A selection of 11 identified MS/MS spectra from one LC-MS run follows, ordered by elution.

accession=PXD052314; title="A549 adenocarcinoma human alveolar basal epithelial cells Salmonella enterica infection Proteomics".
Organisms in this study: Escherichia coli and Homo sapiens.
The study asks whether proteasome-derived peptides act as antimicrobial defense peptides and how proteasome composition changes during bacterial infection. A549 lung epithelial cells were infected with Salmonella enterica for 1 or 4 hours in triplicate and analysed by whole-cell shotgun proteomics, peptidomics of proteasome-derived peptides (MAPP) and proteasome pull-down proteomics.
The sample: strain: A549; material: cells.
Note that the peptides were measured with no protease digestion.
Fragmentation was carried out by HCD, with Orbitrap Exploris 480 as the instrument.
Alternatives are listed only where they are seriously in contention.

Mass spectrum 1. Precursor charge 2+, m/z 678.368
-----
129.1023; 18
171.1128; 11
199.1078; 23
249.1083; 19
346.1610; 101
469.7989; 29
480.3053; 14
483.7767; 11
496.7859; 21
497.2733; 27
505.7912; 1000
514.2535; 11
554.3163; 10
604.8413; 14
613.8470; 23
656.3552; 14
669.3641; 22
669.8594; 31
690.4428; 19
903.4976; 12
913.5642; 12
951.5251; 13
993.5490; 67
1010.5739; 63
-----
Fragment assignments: y2 +TE (249.1083) | y3 +P (346.1610) | b9 (1010.5739) | b9++ (505.7912) | b10++ +P (554.3163) | b11++ +T (604.8413) | b4-NH3 (480.3053) | b6-NH3 (690.4428) | b9-NH3 (993.5490) | b9-H2O++ (496.7859) | b9-NH3++ (497.2733) | precursor-H2O++ (669.3641) | precursor-NH3++ (669.8594) | int PT-CO (171.1128) | int PT (199.1078) | int PITSD (514.2535)
Candidates, best first:
- RRLAPITSDPTE, probability 0.90

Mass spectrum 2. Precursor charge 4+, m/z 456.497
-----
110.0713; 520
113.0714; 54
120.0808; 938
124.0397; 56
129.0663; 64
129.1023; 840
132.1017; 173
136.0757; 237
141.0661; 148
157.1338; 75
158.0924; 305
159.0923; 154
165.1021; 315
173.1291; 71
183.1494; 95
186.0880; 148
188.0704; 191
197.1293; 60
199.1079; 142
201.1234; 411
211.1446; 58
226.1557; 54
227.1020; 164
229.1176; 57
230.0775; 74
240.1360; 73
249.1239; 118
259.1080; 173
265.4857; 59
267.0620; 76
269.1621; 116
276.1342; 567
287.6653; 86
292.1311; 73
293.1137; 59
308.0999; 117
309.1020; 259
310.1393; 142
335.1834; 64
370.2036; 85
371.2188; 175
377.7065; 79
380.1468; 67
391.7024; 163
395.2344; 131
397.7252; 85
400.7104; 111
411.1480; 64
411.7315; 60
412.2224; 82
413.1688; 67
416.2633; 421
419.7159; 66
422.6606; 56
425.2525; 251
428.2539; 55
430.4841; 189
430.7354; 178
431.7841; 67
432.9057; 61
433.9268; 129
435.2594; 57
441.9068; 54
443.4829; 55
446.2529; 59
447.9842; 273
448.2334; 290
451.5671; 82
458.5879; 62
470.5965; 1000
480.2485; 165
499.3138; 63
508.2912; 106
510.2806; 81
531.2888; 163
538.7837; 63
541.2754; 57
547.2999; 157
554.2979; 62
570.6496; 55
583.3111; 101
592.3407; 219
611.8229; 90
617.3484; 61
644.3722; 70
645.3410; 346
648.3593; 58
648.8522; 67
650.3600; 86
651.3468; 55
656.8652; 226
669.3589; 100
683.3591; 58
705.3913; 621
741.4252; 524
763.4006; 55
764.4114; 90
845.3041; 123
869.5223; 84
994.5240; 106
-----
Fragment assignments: y1 +L (132.1017) | y3 +QR (416.2633) | y4 +D (531.2888) | y5 +I (644.3722) | y6 +P (741.4252) | y6++ (371.2188) | y7 +K (869.5223) | y7++ (435.2594) | y8++ +K (499.3138) | y10++ +GE (592.3407) | y10+++ (395.2344) | y11++ +E (656.8652) | y12++ +P (705.3913) | y12+++ (470.5965) | y13+++ +L (508.2912) | b2 +NA (186.0880) | y11-NH3++ (648.3593) | a2 (158.0924) | int PEGE (413.1688) | int PEGEKK (669.3589)
Candidates, best first:
- NADLPEGEKKPIDQRL, probability 0.99

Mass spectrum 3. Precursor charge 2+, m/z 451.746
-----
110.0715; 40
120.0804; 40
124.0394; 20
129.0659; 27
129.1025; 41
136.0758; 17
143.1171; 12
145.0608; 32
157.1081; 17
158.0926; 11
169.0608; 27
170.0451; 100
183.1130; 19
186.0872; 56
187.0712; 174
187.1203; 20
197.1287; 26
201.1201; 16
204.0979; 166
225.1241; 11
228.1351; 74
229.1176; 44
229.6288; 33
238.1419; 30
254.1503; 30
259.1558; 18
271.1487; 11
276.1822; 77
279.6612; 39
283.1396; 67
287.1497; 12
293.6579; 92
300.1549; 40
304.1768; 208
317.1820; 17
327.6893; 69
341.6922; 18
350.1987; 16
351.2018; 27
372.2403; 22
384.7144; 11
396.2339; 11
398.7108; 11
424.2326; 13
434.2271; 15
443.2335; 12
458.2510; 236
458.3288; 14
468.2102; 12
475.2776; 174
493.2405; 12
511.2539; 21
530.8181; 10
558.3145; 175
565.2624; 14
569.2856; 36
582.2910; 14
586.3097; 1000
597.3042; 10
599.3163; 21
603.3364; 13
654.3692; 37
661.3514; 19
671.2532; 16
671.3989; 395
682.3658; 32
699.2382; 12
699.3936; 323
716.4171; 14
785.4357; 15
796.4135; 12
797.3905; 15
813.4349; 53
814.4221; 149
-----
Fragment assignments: y2 +NA (204.0979) | y3 +L (317.1820) | y6 +PGQ (599.3163) | b2 +RF (304.1768) | b4 +PG (458.2510) | b4++ (229.6288) | b5 +Q (586.3097) | b5++ (293.6579) | b6 +L (699.3936) | b6++ (350.1987) | b7 +N (813.4349) | y2-H2O (186.0872) | y2-NH3 (187.0712) | y3-NH3 (300.1549) | y6-NH3 (582.2910) | b2-NH3 (287.1497) | b5-NH3 (569.2856) | b6-NH3 (682.3658) | b7-NH3 (796.4135) | b7-NH3++ (398.7108) | a2 (276.1822) | a5 (558.3145) | a6 (671.3989) | precursor-NH3++ (443.2335) | int LN (228.1351) | int PGQ (283.1396) | imm F (120.0804)
Candidates, best first:
- RFPGQLNA, probability 0.99

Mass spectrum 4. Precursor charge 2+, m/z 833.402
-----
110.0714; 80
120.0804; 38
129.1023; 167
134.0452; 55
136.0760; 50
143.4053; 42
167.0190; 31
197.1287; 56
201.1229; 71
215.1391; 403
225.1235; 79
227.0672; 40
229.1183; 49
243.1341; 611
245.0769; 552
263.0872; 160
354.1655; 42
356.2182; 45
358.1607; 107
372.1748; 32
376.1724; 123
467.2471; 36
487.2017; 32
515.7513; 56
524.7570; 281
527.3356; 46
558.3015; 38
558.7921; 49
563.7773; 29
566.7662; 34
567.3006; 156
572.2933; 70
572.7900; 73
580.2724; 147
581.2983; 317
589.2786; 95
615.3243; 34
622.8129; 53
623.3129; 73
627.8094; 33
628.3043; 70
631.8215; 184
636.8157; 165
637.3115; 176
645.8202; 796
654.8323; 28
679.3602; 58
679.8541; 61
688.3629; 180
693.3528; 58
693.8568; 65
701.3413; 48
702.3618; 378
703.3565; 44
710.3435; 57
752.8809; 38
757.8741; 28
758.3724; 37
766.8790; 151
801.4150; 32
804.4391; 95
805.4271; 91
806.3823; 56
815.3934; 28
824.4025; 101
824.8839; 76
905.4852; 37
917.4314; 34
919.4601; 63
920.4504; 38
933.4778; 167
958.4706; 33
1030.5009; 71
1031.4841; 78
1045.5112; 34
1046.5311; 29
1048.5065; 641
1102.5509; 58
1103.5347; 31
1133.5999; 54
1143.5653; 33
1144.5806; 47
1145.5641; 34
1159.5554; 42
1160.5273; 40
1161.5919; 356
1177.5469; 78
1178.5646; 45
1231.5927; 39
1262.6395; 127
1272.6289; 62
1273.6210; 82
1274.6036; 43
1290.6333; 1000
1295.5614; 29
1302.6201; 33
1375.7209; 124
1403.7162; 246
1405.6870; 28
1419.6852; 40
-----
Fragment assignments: y1 +D (134.0452) | y2 +E (263.0872) | y3 +L (376.1724) | b2 +LE (243.1341) | b4 +KR (527.3356) | b6 +YN (804.4391) | b7 +E (933.4778) | b7++ (467.2471) | b8 +D (1048.5065) | b8++ (524.7570) | b9 +L (1161.5919) | b9++ (581.2983) | b10 +E (1290.6333) | b10++ (645.8202) | b11 +L (1403.7162) | b11++ (702.3618) | b12++ +E (766.8790) | y2-H2O (245.0769) | y3-H2O (358.1607) | y4-H2O (487.2017) | b2-H2O (225.1235) | b8-H2O (1030.5009) | b8-NH3 (1031.4841) | b8-H2O++ (515.7513) | b9-H2O++ (572.2933) | b9-NH3++ (572.7900) | b10-H2O (1272.6289) | b10-H2O++ (636.8157) | b10-NH3++ (637.3115) | b11-H2O++ (693.3528) | b12-H2O++ (757.8741) | b12-NH3++ (758.3724) | a2 (215.1391) | a7 (905.4852) | a9 (1133.5999) | a10 (1262.6395) | a11 (1375.7209) | precursor-H2O++ (824.4025) | precursor-NH3++ (824.8839) | int DL-CO (201.1229) | int DL (229.1183) | int ELE-H2O (354.1655) | int LEL (356.2182) | int ELE (372.1748) | imm Y (136.0760) | b11-H2O++ isotope (693.8568)
Candidates, best first:
- LEKRYNEDLELED, probability 0.99

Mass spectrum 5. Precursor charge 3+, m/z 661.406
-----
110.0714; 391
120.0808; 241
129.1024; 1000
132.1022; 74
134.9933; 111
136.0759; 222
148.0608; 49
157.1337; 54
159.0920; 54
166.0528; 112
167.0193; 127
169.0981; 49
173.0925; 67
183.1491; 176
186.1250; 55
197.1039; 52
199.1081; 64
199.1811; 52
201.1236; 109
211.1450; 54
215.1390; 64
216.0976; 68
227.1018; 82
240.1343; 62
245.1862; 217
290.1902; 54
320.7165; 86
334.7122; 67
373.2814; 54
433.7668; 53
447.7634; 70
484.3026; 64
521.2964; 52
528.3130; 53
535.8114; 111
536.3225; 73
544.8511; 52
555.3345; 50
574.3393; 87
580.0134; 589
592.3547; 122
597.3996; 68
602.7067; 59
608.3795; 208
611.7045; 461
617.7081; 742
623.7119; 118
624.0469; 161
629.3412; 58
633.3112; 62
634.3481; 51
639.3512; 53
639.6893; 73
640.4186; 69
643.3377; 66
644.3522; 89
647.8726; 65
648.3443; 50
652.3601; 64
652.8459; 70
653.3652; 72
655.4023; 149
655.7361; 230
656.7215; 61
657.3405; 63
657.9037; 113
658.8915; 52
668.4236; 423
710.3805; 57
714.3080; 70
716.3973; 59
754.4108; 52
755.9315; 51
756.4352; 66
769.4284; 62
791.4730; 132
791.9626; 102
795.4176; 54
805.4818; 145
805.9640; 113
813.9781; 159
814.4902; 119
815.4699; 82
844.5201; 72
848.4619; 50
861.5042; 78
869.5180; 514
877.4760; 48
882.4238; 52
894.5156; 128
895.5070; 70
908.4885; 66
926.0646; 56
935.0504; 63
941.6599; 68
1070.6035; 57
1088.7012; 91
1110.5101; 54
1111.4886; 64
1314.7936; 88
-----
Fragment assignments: y1 +I (132.1022) | y2 +L (245.1862) | y3 +K (373.2814) | y9 (1088.7012) | y9++ (544.8511) | y11 +PE (1314.7936) | y11++ (657.9037) | b5 (484.3026) | b7 +LA (668.4236) | b7++ (334.7122) | b9 +PE (894.5156) | b9++ (447.7634) | b10++ +F (521.2964) | b14++ (755.9315) | b15++ +V (805.4818) | b16++ +K (869.5180) | b17++ +L (926.0646) | b2-NH3 (197.1039) | b6-H2O++ (290.1902) | precursor-H2O+++ (655.4023) | precursor-NH3+++ (655.7361) | imm F (120.0808) | b14++ isotope (756.4352)
Candidates, best first:
- GRAAKLAPEFAKRNVKLI, probability 0.90

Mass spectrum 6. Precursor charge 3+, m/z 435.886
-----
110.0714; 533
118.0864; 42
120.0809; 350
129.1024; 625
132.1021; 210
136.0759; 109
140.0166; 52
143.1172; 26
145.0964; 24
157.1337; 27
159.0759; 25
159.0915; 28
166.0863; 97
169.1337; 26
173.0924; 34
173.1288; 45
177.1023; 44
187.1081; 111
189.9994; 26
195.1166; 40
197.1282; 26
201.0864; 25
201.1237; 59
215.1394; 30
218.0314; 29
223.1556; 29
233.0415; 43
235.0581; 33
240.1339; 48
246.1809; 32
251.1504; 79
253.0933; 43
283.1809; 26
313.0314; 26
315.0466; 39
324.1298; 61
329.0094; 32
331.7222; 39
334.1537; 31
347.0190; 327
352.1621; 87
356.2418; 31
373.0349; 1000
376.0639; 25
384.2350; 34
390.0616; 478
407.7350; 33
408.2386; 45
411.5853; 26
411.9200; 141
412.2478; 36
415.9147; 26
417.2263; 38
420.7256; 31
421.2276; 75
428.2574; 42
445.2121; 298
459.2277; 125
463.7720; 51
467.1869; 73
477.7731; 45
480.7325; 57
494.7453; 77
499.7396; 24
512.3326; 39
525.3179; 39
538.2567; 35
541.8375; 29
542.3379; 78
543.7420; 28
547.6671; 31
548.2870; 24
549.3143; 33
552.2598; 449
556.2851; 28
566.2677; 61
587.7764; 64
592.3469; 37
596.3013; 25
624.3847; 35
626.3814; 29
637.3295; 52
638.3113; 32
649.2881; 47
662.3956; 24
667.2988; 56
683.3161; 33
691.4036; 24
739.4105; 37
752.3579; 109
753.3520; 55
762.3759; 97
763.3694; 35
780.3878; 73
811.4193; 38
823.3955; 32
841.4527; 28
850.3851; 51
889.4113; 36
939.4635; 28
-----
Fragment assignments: y1 +I (132.1021) | b3 +DVH (352.1621) | b4 +D (467.1869) | b6 +VT (667.2988) | b6++ (334.1537) | b7 +L (780.3878) | b8++ +H (459.2277) | b9++ +A (494.7453) | b10++ +D (552.2598) | b11++ +A (587.7764) | b6-H2O (649.2881) | b7-H2O (762.3759) | a2 (187.1081) | int HAD (324.1298) | imm H (110.0714)
Candidates, best first:
- DVHDVTLHADAI, probability 0.99

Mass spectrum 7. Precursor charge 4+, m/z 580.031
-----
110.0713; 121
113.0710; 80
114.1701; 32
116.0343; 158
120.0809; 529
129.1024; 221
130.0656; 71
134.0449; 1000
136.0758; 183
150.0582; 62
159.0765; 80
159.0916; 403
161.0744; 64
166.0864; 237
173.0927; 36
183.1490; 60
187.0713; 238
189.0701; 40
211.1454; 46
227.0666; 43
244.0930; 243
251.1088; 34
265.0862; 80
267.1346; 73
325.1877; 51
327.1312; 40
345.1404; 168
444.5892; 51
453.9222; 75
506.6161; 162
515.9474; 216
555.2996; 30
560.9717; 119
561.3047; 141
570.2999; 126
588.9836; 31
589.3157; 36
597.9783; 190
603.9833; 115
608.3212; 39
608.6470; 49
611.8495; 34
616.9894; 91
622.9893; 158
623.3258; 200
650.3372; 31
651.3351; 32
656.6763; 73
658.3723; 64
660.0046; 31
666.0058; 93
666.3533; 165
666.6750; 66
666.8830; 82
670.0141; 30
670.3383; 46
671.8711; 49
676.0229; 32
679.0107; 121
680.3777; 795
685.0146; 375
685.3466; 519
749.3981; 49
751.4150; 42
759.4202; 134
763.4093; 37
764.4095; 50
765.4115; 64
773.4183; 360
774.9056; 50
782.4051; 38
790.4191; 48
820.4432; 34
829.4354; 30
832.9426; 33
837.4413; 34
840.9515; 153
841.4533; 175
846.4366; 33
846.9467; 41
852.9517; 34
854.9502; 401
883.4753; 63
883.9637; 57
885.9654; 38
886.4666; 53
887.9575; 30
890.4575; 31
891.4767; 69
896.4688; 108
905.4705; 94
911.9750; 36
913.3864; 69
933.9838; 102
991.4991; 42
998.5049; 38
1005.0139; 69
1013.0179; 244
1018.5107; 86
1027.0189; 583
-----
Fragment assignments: y1 +D (134.0449) | y2 +M (265.0862) | b2 +TA (173.0927) | b6 (763.4093) | b9++ +KAF (555.2996) | b10++ +L (611.8495) | b11++ +H (680.3777) | b11+++ (453.9222) | b12++ +W (773.4183) | b12+++ (515.9474) | b13++ +Y (854.9502) | b13+++ (570.2999) | b14++ +T (905.4705) | b14+++ (603.9833) | b15++ +G (933.9838) | b15+++ (622.9893) | b16++ +E (998.5049) | b16+++ (666.0058) | b17++ +G (1027.0189) | b17+++ (685.0146) | y1-H2O (116.0343) | b11-NH3++ (671.8711) | b12-H2O++ (764.4095) | b13-NH3++ (846.4366) | b14-H2O++ (896.4688) | b17-NH3++ (1018.5107) | int TG (159.0765) | int GM-CO (161.0744) | int GE (187.0713) | int GM (189.0701) | int GEG (244.0930) | int TGEG (345.1404) | imm H (110.0713) | imm F (120.0809) | imm Y (136.0758) | imm W (159.0916) | b15+++ isotope (623.3258) | b17+++ isotope (685.3466)
Candidates, best first:
- TAMFRRKAFLHWYTGEGMD, probability 0.99

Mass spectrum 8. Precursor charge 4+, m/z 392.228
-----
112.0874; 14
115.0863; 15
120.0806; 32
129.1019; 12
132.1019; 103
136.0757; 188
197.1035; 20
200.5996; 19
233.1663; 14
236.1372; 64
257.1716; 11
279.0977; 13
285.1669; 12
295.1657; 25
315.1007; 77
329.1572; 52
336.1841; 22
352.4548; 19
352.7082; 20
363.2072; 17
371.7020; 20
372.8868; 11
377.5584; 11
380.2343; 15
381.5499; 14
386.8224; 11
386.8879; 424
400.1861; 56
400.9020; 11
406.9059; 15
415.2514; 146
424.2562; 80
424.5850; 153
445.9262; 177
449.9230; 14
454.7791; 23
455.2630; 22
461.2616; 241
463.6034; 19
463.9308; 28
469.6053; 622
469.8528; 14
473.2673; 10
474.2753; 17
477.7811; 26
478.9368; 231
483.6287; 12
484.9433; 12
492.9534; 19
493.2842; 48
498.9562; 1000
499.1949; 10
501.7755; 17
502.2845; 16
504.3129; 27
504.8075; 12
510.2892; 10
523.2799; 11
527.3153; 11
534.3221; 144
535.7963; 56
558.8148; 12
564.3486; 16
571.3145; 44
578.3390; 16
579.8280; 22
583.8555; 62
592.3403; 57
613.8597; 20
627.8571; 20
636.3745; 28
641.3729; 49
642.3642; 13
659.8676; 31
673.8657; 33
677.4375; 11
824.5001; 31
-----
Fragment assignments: y1 +L (132.1019) | y2 +Y (295.1657) | y4 +RL (564.3486) | y5 +L (677.4375) | y6 +F (824.5001) | y8++ +SR (534.3221) | y9++ +V (583.8555) | y10++ +D (641.3729) | y12+++ +GR (498.9562) | b3 +AGR (285.1669) | b4++ +D (200.5996) | b7++ +VSR (371.7020) | b9++ +FL (501.7755) | b10++ +R (579.8280) | b10+++ (386.8879) | b11++ +L (636.3745) | b11+++ (424.5850) | b12+++ +Y (478.9368) | b10-NH3++ (571.3145) | b11-NH3++ (627.8571) | a3 (257.1716) | int GRD (329.1572) | imm R-NH3 (112.0874) | imm F (120.0806) | imm Y (136.0757)
Candidates, best first:
- AGRDVSRFLRLYL, probability 0.99

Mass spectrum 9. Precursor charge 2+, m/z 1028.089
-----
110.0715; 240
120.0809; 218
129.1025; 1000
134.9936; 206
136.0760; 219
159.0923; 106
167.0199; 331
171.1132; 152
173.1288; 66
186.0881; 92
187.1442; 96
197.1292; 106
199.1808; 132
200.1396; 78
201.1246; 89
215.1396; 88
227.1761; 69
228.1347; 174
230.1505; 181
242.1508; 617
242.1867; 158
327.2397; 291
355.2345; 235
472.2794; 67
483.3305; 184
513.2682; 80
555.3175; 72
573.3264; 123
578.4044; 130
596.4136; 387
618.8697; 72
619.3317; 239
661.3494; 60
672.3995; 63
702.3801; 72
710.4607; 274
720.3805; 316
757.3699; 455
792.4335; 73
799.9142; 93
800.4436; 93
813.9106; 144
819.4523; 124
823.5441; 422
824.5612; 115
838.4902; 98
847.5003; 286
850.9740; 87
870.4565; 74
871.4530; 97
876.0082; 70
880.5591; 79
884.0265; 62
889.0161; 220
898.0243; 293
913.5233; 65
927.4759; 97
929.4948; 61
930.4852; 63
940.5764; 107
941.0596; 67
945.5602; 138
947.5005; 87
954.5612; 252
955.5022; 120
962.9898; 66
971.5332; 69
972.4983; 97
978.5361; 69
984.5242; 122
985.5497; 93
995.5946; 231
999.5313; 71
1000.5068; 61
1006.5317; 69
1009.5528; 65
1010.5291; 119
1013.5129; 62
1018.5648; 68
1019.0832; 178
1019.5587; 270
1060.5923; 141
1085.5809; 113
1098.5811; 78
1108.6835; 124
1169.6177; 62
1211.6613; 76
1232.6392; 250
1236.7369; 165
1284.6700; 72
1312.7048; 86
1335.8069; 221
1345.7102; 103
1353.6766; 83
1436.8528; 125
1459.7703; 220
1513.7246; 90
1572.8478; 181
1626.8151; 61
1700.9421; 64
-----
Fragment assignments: y5 (619.3317) | y6 +T (720.3805) | y7 +V (819.4523) | y8 +Q (947.5005) | y9 +L (1060.5923) | y11 +GD (1232.6392) | y12 +I (1345.7102) | y13 +N (1459.7703) | y14 +L (1572.8478) | y15 +K (1700.9421) | y15++ (850.9740) | b2 +IG (171.1132) | b3 +A (242.1508) | b4 +L (355.2345) | b5 +K (483.3305) | b6 +L (596.4136) | b7 +N (710.4607) | b8 +I (823.5441) | b9 +G (880.5591) | b10 +D (995.5946) | b11 +L (1108.6835) | b12 +Q (1236.7369) | b12++ (618.8697) | b13 +V (1335.8069) | b14 +T (1436.8528) | b16++ +KE (847.5003) | b17++ +T (898.0243) | b18++ +I (954.5612) | y8-H2O (929.4948) | y8-NH3 (930.4852) | b6-H2O (578.4044) | b16-H2O++ (838.4902) | b17-H2O++ (889.0161) | b18-H2O++ (945.5602) | a4 (327.2397) | precursor-H2O++ (1019.0832) | int VT-CO (173.1288) | int TI-CO (187.1442) | int TI-H2O (197.1292) | int LN-CO (200.1396) | int VT (201.1246) | int TI (215.1396) | int LN (228.1347) | int TK (230.1505) | int LK (242.1867) | int KETI (472.2794)
Candidates, best first:
- IGALKLNIGDLQVTKETIE, probability 0.99

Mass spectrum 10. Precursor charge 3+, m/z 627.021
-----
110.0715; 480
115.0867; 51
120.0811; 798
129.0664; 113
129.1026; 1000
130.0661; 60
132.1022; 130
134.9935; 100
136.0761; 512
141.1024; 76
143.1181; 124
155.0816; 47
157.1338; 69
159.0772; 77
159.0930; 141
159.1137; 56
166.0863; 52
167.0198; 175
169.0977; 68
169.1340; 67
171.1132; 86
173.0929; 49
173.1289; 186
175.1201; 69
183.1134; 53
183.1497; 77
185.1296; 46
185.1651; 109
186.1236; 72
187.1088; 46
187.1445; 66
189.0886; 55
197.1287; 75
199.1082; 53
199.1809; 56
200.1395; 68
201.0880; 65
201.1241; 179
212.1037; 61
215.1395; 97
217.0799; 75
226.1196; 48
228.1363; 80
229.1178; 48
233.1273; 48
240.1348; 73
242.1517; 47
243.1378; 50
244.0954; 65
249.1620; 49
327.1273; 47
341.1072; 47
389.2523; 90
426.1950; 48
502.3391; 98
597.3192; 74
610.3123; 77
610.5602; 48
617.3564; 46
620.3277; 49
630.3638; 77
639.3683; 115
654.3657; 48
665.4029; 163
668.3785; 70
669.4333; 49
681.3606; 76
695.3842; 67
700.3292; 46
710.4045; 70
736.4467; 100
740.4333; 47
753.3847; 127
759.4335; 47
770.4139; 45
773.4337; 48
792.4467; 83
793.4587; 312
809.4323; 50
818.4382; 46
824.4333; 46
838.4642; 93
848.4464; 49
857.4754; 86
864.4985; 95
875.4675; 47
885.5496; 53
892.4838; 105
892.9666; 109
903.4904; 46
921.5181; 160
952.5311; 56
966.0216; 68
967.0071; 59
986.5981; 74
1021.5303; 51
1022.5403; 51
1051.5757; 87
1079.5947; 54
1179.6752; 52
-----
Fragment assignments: y1 +R (175.1201) | y3 +LT (389.2523) | y4 +I (502.3391) | y5 +Y (665.4029) | y6 +A (736.4467) | y7 +G (793.4587) | y8 +A (864.4985) | y9 +G (921.5181) | y11 +GT (1079.5947) | b2 +GL (171.1132) | b7 (669.4333) | y3-H2O++ (186.1236) | b3-H2O++ (141.1024) | a2 (143.1181) | imm Y (136.0761)
Candidates, best first:
- GLKSIIGMGTGAGAYILTR, probability 0.99

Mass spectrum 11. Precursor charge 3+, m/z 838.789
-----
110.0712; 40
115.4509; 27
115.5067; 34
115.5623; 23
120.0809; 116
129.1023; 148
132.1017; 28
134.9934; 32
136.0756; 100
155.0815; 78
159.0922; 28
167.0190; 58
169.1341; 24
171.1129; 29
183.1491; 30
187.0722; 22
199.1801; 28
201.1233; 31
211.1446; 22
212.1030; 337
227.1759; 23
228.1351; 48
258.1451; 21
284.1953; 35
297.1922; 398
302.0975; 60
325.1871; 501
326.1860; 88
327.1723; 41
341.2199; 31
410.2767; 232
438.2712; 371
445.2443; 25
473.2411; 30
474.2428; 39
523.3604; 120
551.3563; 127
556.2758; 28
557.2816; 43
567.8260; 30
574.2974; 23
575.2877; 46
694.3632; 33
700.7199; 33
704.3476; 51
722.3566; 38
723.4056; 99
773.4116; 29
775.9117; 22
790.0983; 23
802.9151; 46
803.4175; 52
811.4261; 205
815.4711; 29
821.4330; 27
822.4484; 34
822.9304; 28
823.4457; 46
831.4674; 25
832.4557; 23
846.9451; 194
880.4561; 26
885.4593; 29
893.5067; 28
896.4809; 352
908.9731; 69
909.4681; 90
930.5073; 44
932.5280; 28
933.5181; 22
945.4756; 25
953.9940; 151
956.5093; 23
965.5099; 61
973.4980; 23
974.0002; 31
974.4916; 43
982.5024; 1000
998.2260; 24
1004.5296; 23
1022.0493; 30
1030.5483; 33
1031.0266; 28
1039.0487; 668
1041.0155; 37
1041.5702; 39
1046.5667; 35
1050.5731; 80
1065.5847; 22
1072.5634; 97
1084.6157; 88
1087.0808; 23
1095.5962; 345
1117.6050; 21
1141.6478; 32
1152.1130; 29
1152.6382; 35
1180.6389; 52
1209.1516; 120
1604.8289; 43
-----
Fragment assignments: y10++ (567.8260) | y14++ (811.4261) | y15++ +A (846.9451) | y16++ +V (896.4809) | y17++ +D (953.9940) | y18++ +G (982.5024) | y19++ +L (1039.0487) | y20++ +L (1095.5962) | y22++ +GL (1180.6389) | y23++ +G (1209.1516) | b2 +PG (155.0815) | b3 +G (212.1030) | b4 +L (325.1871) | b5 +L (438.2712) | b6 +L (551.3563) | b8 +GD (723.4056) | b10 +VA (893.5067) | y8-NH3 (932.5280) | y9-NH3 (1046.5667) | y10-NH3 (1117.6050) | y14-NH3 (1604.8289) | y14-NH3++ (802.9151) | y17-NH3++ (945.4756) | y18-H2O++ (973.4980) | y20-NH3++ (1087.0808) | a4 (297.1922) | a5 (410.2767) | a6 (523.3604) | int GL (171.1129) | int LL-CO (199.1801) | int TV (201.1233) | int LL (227.1759) | int GGL (228.1351) | int TVG (258.1451) | int GLL (284.1953) | int GGLL (341.2199) | imm F (120.0809) | y14-NH3++ isotope (803.4175) | y18-H2O++ isotope (974.0002)
Candidates, best first:
- PGGLLLGDVAPNFEANTTVGRIRF, probability 0.90